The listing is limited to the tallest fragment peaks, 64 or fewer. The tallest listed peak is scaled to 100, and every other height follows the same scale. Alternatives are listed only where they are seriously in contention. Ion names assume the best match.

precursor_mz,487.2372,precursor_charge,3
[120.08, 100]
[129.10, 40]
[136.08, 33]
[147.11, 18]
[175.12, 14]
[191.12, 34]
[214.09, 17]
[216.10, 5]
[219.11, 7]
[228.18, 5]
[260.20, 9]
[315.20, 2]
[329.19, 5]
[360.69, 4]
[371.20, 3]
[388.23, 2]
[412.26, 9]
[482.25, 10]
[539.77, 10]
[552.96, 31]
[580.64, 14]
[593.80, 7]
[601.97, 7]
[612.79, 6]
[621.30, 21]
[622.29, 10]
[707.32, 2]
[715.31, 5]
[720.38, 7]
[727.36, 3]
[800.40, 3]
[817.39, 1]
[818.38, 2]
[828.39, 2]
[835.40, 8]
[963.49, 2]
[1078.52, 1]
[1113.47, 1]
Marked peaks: 147.11 [y1], 720.38 [y6], 360.69 [y6^2+], 835.40 [y7], 963.49 [y8], 482.25 [y8^2+], 1078.52 [y9], 539.77 [y9^2+], 621.30 [y10^2+], 219.11 [b2], 129.10 [y1-18], 817.39 [y7-18], 818.38 [y7-17], 612.79 [y10-17^2+], 191.12 [a2], 120.08 [immonium F], 136.08 [immonium Y]
Peptide matches:
1. AFYDKDGSRWSK (prob. 99%)
Mods: none
Explained intensity: 66%
Bonds covered: 6 of 11
Source protein: Putative ATP-dependent RNA helicase Pl10 (D1Pas1, P16381)
Position in protein: 51-62
Species: Mus musculus
Precursor neutral mass: 1458.690 Da

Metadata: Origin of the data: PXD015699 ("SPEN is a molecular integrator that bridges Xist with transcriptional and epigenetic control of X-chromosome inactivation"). The biological source of the sample is Mus musculus. Experimental condition: material: nuclear extract; extract: GFP-trap immunoprecipitate. Proteins were subjected to digestion with trypsin. Fragmentation was carried out by HCD, with Q Exactive HF-X as the instrument.